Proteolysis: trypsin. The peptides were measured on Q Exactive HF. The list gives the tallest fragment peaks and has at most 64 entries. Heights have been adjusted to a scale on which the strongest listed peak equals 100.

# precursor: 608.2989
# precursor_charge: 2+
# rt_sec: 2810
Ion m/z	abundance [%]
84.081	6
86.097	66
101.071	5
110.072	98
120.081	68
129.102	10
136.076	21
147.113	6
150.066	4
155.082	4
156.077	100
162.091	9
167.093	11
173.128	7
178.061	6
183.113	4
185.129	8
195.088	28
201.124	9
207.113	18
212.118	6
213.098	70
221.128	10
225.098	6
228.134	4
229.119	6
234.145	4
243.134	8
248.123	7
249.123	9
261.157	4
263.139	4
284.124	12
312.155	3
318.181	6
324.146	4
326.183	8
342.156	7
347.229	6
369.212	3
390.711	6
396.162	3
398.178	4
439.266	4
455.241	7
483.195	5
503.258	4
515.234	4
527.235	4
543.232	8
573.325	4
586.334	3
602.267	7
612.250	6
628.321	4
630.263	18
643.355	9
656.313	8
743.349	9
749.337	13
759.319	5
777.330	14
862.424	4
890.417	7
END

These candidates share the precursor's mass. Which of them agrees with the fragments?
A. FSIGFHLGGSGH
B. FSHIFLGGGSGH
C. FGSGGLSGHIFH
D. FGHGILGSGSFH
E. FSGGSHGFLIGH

E, sequence FSGGSHGFLIGH. Matched b and y fragment ions: 2 for A, 2 for B, 1 for C, 2 for D and 10 for E.

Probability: 99%
Assigned peaks: immonium L/I = 86.10, immonium H = 110.07, immonium F = 120.08, y1 = 156.08, y2-H2O = 195.09, a2 = 207.11, y2 = 213.10, internal-SH = 225.10, internal-GFL = 318.18, y3 = 326.18, internal-HGF = 342.16, y7++ = 390.71, y4 = 439.27, internal-HGFL = 455.24, y5 = 586.33, a7 = 602.27, b7-H2O = 612.25, b7 = 630.26, y6 = 643.36, a8 = 749.34, b8-H2O = 759.32, b8 = 777.33, a9 = 862.42, b9 = 890.42